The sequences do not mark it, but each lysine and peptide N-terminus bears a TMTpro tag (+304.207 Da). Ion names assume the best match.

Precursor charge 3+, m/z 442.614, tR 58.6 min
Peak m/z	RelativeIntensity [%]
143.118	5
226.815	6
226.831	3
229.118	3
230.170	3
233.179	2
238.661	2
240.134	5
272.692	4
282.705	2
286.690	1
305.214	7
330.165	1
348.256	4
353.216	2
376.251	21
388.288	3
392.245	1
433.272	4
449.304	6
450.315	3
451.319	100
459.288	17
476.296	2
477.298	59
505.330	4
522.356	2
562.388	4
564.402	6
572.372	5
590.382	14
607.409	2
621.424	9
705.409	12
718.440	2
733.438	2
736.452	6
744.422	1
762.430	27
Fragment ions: 451.319 y1; 477.298 b2; 762.430 b5; 376.251 b1; 459.288 b2-H2O; 590.382 b3; 705.409 b4; 621.424 y3; 305.214 tag ion; 449.304 a2; 564.402 y2; 736.452 y4; 572.372 b3-H2O; 562.388 a3; 348.256 a1; 229.118 int(ID); 282.705 y2++; 718.440 y4-H2O; 744.422 b5-H2O; 330.165 int(TID)
Ranked matches:
#1 ATIDGLK (prob. 99%)
Matched intensity: 85% | Bonds covered: 6 of 6 | Protein: Small ribosomal subunit protein uS5 (rpsE, Q6MJ29) | Measured neutral mass: 1324.820 Da | Stretches of unproven order: none

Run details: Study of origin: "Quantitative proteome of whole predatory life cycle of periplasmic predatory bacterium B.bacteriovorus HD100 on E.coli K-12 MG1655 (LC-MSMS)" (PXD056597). The origin of the sample is Bdellovibrio bacteriovorus HD100. Sample details: strain: HD100 and K-12 MG1655; material: cell pellet; genotype: wild type; medium: Ca/HEPES buffer. Protease used: trypsin. Recorded on Orbitrap Fusion Lumos.